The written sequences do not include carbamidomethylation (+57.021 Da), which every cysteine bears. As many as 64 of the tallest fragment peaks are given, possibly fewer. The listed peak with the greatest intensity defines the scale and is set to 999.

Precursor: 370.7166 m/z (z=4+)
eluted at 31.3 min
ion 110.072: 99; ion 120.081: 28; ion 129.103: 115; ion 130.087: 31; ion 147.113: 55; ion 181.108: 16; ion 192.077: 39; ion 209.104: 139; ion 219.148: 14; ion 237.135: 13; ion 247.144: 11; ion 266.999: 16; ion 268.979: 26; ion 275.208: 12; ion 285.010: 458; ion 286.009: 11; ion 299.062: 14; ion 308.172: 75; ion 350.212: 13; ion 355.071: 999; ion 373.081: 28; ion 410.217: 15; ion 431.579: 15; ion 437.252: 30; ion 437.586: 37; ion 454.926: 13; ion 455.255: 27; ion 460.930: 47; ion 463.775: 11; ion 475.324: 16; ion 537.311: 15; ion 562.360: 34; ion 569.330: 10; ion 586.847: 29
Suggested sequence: VAHVFLNHSSLKK, secure
Formula: C68H110N20O17 | Calculated mass: 1478.8358 Da | Precursor error: +1.0 ppm | Protein: Long-chain fatty acid transport protein 6 (SLC27A6, Q9Y2P4) | Position in protein: 92-104 | Measured neutral mass: 1478.837 Da | Residues whose order the peaks leave open: L6-N7, S10-L11
Peak annotations: 110.072 immonium H; 120.081 immonium F; 129.103 y1-18; 130.087 y1-17; 147.113 y1; 275.208 y2; 308.172 b3; 350.212 y6^2; 437.252 y11^3; 437.586 y11^3 13C; 460.930 y12^3; 463.775 y8^2; 475.324 y4; 537.311 y9^2; 562.360 y5; 586.847 y10^2

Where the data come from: Origin (species): Homo sapiens. Proteolytic enzyme: trypsin. These are HCD spectra.